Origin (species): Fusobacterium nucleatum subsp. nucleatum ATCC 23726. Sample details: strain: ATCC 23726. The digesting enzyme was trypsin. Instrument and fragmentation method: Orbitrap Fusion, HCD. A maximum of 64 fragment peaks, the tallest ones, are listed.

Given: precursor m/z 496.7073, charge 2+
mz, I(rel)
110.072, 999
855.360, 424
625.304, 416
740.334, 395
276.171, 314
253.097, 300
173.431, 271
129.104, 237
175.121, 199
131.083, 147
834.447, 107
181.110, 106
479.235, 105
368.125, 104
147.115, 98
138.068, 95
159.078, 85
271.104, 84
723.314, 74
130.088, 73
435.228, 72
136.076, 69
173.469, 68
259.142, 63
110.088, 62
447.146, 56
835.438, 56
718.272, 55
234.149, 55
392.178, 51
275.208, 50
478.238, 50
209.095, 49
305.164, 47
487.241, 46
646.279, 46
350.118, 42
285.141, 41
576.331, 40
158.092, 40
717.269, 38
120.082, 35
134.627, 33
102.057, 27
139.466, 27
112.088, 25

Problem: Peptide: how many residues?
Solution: The peptide is 8 residues long.

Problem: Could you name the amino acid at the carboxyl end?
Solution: Arginine, i.e. R.

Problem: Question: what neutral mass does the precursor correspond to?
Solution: 991.400 Da [(m/z − 1.00728) × 2].

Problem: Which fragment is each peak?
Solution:
175.121: y1 +R
276.171: y2 +T
625.304: y5 +GYE
740.334: y6 +N[Deamidated]
855.360: y7 +D
253.097: b2 +HD
368.125: b3 +N[Deamidated]
158.092: y1-17
259.142: y2-17
350.118: b3-18
102.057: imm(E)
110.072: imm(H)
112.088: imm(R-17)
136.076: imm(Y)

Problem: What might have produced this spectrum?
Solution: HDN[Deamidated]GYETR
Confidence in the match: confident
Competing matches: none in contention

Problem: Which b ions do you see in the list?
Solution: b2 and b3.

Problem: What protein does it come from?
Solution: Peptidase, M23 family (HMPREF0397_0565, D5RBI0), residues 312 to 319.